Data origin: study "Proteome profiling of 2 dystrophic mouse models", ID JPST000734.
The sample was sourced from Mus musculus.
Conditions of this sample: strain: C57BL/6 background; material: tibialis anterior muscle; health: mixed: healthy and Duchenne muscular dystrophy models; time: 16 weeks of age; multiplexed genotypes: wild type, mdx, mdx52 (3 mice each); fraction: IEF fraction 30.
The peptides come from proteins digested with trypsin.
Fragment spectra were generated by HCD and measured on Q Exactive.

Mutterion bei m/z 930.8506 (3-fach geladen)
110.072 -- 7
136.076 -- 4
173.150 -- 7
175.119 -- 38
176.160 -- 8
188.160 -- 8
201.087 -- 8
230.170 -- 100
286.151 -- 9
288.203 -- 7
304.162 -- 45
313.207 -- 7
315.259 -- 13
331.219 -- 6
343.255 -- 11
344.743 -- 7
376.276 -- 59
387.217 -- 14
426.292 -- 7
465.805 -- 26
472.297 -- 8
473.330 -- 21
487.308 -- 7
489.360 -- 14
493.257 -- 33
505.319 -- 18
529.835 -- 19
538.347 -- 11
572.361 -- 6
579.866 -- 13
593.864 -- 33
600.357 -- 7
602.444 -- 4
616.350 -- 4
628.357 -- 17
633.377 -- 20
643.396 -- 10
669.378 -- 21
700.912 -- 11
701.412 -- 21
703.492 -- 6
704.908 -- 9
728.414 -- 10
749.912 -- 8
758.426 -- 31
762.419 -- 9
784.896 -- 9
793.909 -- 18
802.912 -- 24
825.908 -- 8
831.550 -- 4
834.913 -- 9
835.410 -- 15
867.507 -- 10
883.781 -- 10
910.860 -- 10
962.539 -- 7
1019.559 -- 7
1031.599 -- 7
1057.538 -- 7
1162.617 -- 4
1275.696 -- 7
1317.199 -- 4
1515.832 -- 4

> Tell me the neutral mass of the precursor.
Mass (neutral) 2789.530 Da, computed as (m/z − 1.00728) × 3.

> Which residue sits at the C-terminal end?
Residue: lysine (K).

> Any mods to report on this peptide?
Yes, report a TMT 6/10/11-plex tag on the N-terminus, a TMT 6/10/11-plex tag on K2, methylation on E11 and a TMT 6/10/11-plex tag on K18.

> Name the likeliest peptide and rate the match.
[TMT6plex]-TK[TMT6plex]LEQQVDDLE[Methyl]GSLEQEK[TMT6plex] (90%)

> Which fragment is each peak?
- y1, 376.28
- y2, 505.32
- y3, 633.38
- y4, 762.42
- y6, 962.54
- y7, 1019.56
- y8, 1162.62
- y9, 1275.70
- y12^2+, 802.91
- b1, 331.22
- b2^2+, 344.74
- b4^2+, 465.81
- b5^2+, 529.84
- b6^2+, 593.86
- b7^2+, 643.40
- b8^2+, 700.91
- b9, 1515.83
- b9^2+, 758.43
- y2-H2O, 487.31
- y3-NH3, 616.35
- y12-H2O^2+, 793.91
- b9-NH3^2+, 749.91
- intact tag, 230.17

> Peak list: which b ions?
b1, b2, b4, b5, b6, b7, b8 and b9.

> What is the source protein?
Myosin-4 (Myh4, Q5SX39), residues 1029 to 1046 (shared; other genes: 1).

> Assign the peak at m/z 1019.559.
m/z 1019.559 is due to y7, that is, the last 7 residues (GSLEQEK), charge 1+.